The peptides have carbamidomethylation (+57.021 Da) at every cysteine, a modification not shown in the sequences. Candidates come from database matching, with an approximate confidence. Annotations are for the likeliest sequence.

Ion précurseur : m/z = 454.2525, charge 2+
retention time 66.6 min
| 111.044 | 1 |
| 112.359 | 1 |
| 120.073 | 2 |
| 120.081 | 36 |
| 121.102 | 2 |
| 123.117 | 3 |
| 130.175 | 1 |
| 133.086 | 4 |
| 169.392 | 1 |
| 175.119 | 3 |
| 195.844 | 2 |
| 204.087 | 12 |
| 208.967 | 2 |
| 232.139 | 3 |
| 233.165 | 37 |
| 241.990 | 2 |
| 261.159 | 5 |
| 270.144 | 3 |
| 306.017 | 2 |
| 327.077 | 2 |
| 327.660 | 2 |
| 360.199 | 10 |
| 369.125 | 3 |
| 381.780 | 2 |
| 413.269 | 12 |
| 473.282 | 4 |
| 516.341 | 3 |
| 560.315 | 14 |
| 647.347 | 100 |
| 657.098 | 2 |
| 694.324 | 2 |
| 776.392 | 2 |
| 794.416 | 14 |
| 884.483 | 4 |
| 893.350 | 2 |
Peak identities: 175.12 is y1 +R, 232.14 is y2 +G, 360.20 is y3 +Q, 473.28 is y4 +I, 560.32 is y5 +S, 647.35 is y6 +S, 794.42 is y7 +F, 261.16 is b2 +LF, 233.17 is a2, 120.08 is imm(F)
Best match: LFSSIQGR (confidence 99%)
Share of listed intensity explained: 74% | Cleavages seen: 7 of 7 | Source protein: Vasoactive intestinal polypeptide receptor 1 (VIPR1, P32241) | Position in protein: 92-99 | Organism: Homo sapiens | Neutral mass: 906.490 Da | Order not shown by the fragments: none

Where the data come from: The biological material was derived from Homo sapiens. Enzyme used for proteolysis: trypsin. Acquired with HCD fragmentation.